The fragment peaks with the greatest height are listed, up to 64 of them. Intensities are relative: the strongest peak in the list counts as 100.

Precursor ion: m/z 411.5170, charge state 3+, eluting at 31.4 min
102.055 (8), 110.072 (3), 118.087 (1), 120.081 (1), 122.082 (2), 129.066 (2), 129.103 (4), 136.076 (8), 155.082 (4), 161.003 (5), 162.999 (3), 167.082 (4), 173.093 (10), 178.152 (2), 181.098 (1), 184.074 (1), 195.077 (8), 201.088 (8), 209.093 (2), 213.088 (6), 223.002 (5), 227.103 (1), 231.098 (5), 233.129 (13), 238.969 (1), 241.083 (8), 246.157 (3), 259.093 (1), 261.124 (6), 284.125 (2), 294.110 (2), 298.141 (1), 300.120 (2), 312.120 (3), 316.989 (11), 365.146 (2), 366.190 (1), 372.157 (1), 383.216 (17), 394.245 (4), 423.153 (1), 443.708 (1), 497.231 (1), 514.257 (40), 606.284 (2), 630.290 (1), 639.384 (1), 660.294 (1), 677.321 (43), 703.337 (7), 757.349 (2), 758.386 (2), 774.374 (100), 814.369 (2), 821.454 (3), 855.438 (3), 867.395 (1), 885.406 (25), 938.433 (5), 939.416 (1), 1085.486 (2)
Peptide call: EEAEPYMHRA, very high
PTMs: none
Calculated monoisotopic mass: 1231.5292 Da
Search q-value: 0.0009
Protein match: Serine/threonine-protein kinase TAO2 (TAOK2, Q9UL54)
Protein positions: 333-342
Peak identities: 102.055 a(1) | 110.072 imm(H) | 136.076 imm(Y) | 173.093 int. EA-CO | 201.088 int. EA | 209.093 int. EP-H2O | 227.103 int. EP | 231.098 a(2) | 233.129 int. PY-CO | 241.083 b(2)-H2O | 246.157 y(2) | 259.093 b(2) | 261.124 int. PY | 298.141 int. AEP | 312.120 b(3)-H2O | 366.190 y(3)-NH3 | 383.216 y(3) | 497.231 y(4)-NH3 | 514.257 y(4) | 660.294 y(5)-NH3 | 677.321 y(5) | 757.349 y(6)-NH3 | 774.374 y(6) | 885.406 y(7)-H2O | 1085.486 y(9)-H2O

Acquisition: The sample derives from Homo sapiens. HLA class I complexes immunoprecipitated with W6/32 antibody, eluted with acetic acid, peptides separated on ProSwift RP-1S into two pooled fractions (even/odd), label-free, Orbitrap Fusion Lumos. Conditions of this sample: strain: HCT116; material: colon cancer cells. No protease digestion was performed before the peptides were measured. The data come from Orbitrap Fusion Lumos.